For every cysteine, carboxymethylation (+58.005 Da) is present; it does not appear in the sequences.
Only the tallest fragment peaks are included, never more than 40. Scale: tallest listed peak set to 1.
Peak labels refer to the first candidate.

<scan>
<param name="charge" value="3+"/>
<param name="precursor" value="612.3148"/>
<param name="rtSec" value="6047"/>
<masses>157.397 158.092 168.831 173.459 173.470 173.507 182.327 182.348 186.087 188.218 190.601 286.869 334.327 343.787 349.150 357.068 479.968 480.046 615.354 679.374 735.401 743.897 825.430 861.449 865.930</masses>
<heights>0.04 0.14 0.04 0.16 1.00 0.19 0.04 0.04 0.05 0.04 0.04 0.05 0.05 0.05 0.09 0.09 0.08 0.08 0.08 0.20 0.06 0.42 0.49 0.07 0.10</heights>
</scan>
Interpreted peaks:
y11++: 679.374
y12++: 743.897
y13++: 825.430
b2: 186.087
b3: 349.150
a2: 158.092
Peptide: NAYEEVVDQLETLRR
Chance of being right: 60%

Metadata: Sample species: Sus scrofa. Sample details: material: vocal fold; treatment: native (not decellularized). Proteins were subjected to digestion with trypsin. The mass spectrometer was Orbitrap Fusion.